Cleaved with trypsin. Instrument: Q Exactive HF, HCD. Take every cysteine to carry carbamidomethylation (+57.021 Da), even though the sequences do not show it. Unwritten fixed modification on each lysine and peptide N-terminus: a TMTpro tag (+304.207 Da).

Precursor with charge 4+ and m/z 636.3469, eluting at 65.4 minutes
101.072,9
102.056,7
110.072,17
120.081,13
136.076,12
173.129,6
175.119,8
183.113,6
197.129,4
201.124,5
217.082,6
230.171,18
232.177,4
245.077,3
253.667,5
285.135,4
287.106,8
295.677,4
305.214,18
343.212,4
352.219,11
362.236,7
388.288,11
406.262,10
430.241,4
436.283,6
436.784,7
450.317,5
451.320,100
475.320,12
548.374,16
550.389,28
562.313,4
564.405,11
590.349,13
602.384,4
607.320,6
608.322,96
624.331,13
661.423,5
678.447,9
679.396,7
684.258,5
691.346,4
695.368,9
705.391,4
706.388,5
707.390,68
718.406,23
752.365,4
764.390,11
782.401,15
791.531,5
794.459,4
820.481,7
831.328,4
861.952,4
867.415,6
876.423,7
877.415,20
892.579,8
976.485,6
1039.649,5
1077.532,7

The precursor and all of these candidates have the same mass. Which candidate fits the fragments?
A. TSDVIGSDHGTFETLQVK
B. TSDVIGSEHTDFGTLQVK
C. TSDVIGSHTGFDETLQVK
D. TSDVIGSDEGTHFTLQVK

D, namely TSDVIGSDEGTHFTLQVK. b and y ions with a match: 11 for A, 11 for B, 11 for C and 13 for D.

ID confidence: 0.99
Annotated peaks: 451.320 is y1, 608.322 is b3, 707.390 is b4, 550.389 is y2, 305.214 is whole tag, 110.072 is Imm-H, 120.081 is Imm-F, 406.262 is b1, 678.447 is y3, 101.072 is Imm-Q, 892.579 is y5, 102.056 is Imm-E, 820.481 is b5, 876.423 is b14^2+, 679.396 is a4, 217.082 is int. DE-CO, 867.415 is b14-H2O^2+, 791.531 is y4, 661.423 is y3-NH3, 1039.649 is y6, 861.952 is y13^2+, 285.135 is int. HF, 752.365 is b12^2+, 245.077 is int. DE
Probably co-isolated: GFDASLSEDDIK (3+, m/z 635.68): 564.405 is y2, 624.331 is b3, 695.368 is b4, 782.401 is b5, 794.459 is y4